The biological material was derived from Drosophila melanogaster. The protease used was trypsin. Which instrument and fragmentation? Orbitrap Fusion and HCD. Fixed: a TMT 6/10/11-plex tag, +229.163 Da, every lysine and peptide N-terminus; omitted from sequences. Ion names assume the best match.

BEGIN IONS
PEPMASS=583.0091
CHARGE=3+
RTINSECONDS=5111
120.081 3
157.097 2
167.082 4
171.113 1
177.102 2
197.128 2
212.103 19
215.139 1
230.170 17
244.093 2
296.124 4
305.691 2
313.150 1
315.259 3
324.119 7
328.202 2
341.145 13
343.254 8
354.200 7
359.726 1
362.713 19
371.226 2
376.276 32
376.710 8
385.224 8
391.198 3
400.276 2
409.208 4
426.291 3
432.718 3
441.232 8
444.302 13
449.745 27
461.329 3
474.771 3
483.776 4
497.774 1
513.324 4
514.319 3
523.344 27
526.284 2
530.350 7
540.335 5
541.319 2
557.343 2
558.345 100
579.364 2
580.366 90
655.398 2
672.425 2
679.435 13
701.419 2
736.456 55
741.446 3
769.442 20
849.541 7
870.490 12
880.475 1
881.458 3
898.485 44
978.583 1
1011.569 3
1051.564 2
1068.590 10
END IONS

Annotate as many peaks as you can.
376.276 = y1 +K; 523.344 = y2 +F; 580.366 = y3 +G; 679.435 = y4 +V; 736.456 = y5 +G; 849.541 = y6 +I; 978.583 = y7 +E; 343.254 = b1 +L; 444.302 = b2 +T; 558.345 = b3 +N; 655.398 = b4 +P; 769.442 = b5 +N; 898.485 = b6 +E; 1011.569 = b7 +I; 1068.590 = b8 +G; 426.291 = b2-H2O; 540.335 = b3-H2O; 541.319 = b3-NH3; 880.475 = b6-H2O; 881.458 = b6-NH3; 1051.564 = b8-NH3; 315.259 = a1; 530.350 = a3; 741.446 = a5; 870.490 = a6; 157.097 = internal-GV; 171.113 = internal-IG; 212.103 = internal-NP; 244.093 = internal-NE; 313.150 = internal-TNP; 341.145 = internal-PNE; 120.081 = F immonium; 230.170 = tag ion

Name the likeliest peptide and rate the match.
LTNPNEIGVGFK, 0.99

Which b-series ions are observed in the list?
b1, b2, b3, b4, b5, b6, b7 and b8.

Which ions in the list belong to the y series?
y1, y2, y3, y4, y5, y6 and y7.